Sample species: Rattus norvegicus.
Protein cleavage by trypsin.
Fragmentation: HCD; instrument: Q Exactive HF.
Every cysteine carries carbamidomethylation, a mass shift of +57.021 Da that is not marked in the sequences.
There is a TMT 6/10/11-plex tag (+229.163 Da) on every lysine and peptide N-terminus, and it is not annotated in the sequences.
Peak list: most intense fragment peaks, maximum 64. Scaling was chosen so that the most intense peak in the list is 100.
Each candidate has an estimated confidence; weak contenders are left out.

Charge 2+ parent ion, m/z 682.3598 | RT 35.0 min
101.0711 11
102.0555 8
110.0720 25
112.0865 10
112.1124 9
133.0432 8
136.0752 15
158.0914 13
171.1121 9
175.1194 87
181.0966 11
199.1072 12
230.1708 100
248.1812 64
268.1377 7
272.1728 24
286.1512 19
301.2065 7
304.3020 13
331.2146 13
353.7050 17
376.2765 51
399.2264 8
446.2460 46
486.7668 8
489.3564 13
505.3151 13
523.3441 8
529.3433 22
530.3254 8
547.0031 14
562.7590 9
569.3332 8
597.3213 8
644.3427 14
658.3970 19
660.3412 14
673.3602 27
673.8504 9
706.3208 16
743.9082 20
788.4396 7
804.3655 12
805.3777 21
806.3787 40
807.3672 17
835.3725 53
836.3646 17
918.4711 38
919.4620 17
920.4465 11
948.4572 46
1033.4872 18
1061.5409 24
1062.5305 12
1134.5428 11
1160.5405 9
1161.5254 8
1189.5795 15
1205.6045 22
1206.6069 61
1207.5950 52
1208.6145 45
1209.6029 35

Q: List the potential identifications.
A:
- TDMEEIIQR 0.99

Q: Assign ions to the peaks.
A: Imm-Q at 101.0711, Imm-E at 102.0555, Imm-R-NH3 at 112.0865, y1-NH3 at 158.0914, y1 at 175.1194, intact tag at 230.1708, y2-NH3 at 286.1512, b1 at 331.2146, b2 at 446.2460, y4 at 529.3433, y5 at 658.3970, p-H2O++ at 673.3602, p-NH3++ at 673.8504, b4 at 706.3208, b5 at 835.3725, y7 at 918.4711, b6 at 948.4572, y8 at 1033.4872, b7 at 1061.5409, b8 at 1189.5795

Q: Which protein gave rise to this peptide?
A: Polyadenylate-binding protein-interacting protein 1 (Paip1, A0A0G2JVP5), residues 387 to 395.

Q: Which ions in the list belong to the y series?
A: y1, y4, y5, y7 and y8.